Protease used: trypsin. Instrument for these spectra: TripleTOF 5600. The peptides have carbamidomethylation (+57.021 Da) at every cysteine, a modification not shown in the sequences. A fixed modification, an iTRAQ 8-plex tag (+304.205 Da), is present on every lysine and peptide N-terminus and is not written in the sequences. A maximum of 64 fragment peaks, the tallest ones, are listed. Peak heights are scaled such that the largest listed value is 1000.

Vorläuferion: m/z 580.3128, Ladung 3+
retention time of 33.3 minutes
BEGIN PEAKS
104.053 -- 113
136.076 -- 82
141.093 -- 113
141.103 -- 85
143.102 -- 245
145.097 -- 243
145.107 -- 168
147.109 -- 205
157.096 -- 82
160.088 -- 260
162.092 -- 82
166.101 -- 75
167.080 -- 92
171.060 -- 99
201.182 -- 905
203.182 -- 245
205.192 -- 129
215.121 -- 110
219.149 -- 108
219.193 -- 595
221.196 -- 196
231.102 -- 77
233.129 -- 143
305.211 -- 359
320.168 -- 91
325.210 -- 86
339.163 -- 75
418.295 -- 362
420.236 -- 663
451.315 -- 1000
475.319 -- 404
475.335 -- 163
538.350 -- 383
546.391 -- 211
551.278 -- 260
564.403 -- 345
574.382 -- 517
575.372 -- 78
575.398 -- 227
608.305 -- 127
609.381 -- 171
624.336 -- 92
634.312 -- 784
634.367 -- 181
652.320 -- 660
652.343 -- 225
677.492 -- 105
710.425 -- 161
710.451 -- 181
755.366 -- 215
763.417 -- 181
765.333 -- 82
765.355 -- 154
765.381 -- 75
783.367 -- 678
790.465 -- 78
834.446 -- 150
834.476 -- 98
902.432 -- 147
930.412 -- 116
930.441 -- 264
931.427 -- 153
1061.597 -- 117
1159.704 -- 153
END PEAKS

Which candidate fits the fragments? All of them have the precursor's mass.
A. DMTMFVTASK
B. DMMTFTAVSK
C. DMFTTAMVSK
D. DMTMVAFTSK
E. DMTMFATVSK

A
Count of matched b and y ions: 9 for A, 6 for B, 4 for C, 6 for D and 7 for E.

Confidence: very high, 99%
Peaks accounted for: 451.315 is y1, 634.312 is b3-H2O, 783.367 is b4, 420.236 is b1, 652.320 is b3, 538.350 is y2, 305.211 is whole tag, 930.441 is b5, 551.278 is b2, 755.366 is a4, 609.381 is y3, 710.425 is y4, 765.355 is b4-H2O, 902.432 is a5, 104.053 is immonium M, 624.336 is a3